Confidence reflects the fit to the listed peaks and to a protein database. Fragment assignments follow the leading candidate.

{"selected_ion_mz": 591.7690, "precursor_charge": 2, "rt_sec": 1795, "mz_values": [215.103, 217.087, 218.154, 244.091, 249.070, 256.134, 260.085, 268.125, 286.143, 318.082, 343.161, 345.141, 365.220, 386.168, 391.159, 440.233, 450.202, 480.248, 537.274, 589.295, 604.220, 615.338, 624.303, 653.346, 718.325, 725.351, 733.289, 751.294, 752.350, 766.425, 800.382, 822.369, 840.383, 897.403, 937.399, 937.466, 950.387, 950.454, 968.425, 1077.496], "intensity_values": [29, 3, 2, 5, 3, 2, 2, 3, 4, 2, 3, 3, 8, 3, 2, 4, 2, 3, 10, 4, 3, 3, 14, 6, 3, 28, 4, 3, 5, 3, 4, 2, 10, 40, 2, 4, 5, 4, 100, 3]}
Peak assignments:
b(2)	215.103
y(2)	218.154
b(3)-H2O	268.125
b(3)	286.143
b(4)	343.161
int(AGDT)	345.141
y(3)	365.220
y(4)	480.248
y(5)	537.274
y(6)	624.303
y(7)	725.351
y(8)-H2O	822.369
y(8)	840.383
y(9)	897.403
y(10)	968.425
ID: DVAGDTSGDFAK
ID confidence: secure, 99%
Modifications: none
Chemical formula: C49H75N13O21
Explained intensity: 75%
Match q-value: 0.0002
Precursor neutral mass: 1181.523 Da
Stretches of unproven order: D1-V2, A11-K12

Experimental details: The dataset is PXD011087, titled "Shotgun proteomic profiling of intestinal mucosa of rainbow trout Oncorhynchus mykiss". This one is from Oncorhynchus mykiss. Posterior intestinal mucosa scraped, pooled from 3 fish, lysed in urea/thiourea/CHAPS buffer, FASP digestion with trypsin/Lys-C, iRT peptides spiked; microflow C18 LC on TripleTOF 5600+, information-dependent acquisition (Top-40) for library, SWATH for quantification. Proteins were subjected to digestion with trypsin. Instrument of acquisition: TripleTOF 5600.